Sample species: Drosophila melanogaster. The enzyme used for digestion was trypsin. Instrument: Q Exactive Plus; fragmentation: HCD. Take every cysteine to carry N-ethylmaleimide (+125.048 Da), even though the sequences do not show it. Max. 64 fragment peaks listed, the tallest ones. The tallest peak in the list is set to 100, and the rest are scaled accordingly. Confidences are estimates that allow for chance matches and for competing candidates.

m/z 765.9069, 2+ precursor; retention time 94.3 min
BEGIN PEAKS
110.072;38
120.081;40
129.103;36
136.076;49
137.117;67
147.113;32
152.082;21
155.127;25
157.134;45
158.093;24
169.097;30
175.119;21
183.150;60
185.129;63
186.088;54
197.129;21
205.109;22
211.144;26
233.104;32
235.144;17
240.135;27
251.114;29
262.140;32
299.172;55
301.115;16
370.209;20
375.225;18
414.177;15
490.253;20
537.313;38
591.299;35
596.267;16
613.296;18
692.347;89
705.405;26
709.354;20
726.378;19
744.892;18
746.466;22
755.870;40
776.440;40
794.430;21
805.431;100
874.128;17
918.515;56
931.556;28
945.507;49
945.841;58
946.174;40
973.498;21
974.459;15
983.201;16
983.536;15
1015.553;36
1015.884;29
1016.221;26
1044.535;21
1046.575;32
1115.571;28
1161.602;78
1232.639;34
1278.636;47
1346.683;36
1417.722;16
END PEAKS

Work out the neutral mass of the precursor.
That works out to 1529.799 Da: (m/z − 1.00728) × 2.

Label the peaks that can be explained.
147.11 is y1; 262.14 is y2; 375.23 is y3; 490.25 is y4; 591.30 is y5; 692.35 is y6; 805.43 is y7; 918.52 is y8; 1046.58 is y9; 1161.60 is y10; 1232.64 is y11; 1346.68 is y12; 1417.72 is y13; 185.13 is b2; 299.17 is b3; 370.21 is b4; 613.30 is b6; 726.38 is b7; 129.10 is y1-H2O; 596.27 is b6-NH3; 157.13 is a2; 301.12 is int. NAD

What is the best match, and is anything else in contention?
* IANADQLLTTDIDK (99%)

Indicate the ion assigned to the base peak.
At m/z 805.431 the ion is y7, which denotes the last 7 residues (LTTDIDK), charge 1+.

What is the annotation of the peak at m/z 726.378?
m/z 726.378 is b7: the first 7 residues (IANADQL), charge 1+.

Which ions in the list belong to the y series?
y1, y2, y3, y4, y5, y6, y7, y8, y9, y10, y11, y12 and y13.

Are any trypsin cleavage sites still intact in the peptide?
None present.